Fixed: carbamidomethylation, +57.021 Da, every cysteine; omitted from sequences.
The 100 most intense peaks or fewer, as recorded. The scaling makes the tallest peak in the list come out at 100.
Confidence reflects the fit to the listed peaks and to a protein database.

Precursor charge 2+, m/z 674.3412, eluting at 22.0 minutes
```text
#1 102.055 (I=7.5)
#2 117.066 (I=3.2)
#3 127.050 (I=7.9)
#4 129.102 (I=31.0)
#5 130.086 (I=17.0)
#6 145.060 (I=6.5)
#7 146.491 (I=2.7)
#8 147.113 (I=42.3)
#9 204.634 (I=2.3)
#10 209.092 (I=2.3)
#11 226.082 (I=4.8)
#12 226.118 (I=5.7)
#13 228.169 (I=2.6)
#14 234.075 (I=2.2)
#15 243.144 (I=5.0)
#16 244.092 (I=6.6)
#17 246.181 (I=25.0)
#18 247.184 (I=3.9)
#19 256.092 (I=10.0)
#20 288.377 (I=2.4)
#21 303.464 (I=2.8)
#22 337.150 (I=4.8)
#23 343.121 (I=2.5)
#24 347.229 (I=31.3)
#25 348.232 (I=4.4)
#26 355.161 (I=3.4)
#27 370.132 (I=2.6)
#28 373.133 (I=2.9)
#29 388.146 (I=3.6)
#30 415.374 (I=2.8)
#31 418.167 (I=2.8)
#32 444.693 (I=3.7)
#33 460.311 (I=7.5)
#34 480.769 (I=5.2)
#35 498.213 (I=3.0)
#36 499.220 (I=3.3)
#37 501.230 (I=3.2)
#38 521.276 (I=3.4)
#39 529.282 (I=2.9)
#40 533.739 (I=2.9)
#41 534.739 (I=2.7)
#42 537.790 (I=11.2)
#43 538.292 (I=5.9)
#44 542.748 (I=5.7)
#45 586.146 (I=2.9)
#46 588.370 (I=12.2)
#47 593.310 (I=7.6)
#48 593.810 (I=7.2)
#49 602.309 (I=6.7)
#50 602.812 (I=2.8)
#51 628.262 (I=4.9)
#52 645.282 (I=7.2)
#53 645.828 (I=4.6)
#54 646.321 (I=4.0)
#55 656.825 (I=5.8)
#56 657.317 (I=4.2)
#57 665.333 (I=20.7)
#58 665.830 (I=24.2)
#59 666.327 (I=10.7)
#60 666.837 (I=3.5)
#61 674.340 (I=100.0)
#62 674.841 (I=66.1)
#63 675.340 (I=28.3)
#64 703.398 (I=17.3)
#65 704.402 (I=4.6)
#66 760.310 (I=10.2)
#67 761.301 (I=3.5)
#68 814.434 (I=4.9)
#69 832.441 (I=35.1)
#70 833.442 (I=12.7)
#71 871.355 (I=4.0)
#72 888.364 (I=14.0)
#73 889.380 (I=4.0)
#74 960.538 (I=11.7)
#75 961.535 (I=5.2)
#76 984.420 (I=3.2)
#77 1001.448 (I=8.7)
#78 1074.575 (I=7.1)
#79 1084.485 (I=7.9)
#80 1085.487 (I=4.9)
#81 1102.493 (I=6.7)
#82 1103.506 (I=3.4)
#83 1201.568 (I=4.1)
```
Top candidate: GSENKEDQITVK, probability 99%
Mods: none
Formula: C55H94N16O23
Theoretical neutral mass: 1346.6678 Da
Explained intensity: 90%
Bonds covered: 11 of 11
Protein match: Iron-siderophore ABC transporter (Binding lipoprotein) (BATR1942_20615, A0ABM5M4E2)
Protein positions: 29-40
Organism: Bacillus atrophaeus
Observed mass: 1346.668 Da
Order taken from the database: none
Peak identities: 102.055 is imm. E; 117.066 is a(2)+; 127.050 is b(2)-H2O+; 129.102 is y(1)-H2O+; 130.086 is y(1)-NH3+; 145.060 is b(2)+; 147.113 is y(1)+; 226.082 is internal EN-H2O; 228.169 is y(2)-H2O+; 243.144 is internal NK; 244.092 is internal EN; 246.181 is y(2)+; 247.184 is y(2)+ M+1; 256.092 is b(3)-H2O+; 347.229 is y(3)+; 348.232 is y(3)+ M+1; 370.132 is b(4)-H2O+; 373.133 is internal EDQ; 388.146 is b(4)+; 444.693 is b(8)++; 460.311 is y(4)+; 480.769 is y(8)++; 499.220 is b(5)-NH3+; 501.230 is b(9)++; 529.282 is y(9)-NH3++; 537.790 is y(9)++; 538.292 is y(9)++ M+1; 542.748 is b(10)-H2O++; 588.370 is y(5)+; 593.310 is y(10)-H2O++; 593.810 is y(10)-H2O++ M+1; 602.309 is y(10)++; 602.812 is y(10)++ M+1; 628.262 is b(6)-NH3+; 645.282 is b(6)+; 645.828 is y(11)++; 665.333 is precursor-H2O++; 665.830 is precursor-NH3++; 666.327 is precursor-NH3++ M+1; 674.340 is precursor++; 674.841 is precursor++ M+1; 675.340 is precursor++ M+2; 703.398 is y(6)+; 704.402 is y(6)+ M+1; 760.310 is b(7)+; 814.434 is y(7)-H2O+; 832.441 is y(7)+; 833.442 is y(7)+ M+1; 888.364 is b(8)+; 960.538 is y(8)+; 961.535 is y(8)+ M+1; 984.420 is b(9)-NH3+; 1001.448 is b(9)+; 1074.575 is y(9)+; 1084.485 is b(10)-H2O+; 1085.487 is b(10)-H2O+ M+1; 1102.493 is b(10)+; 1201.568 is b(11)+

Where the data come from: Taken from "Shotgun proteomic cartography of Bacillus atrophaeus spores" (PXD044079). Origin (species): Bacillus atrophaeus ATCC 9372. The digest was prepared with trypsin. The experiment used Q Exactive HF as its mass spectrometer.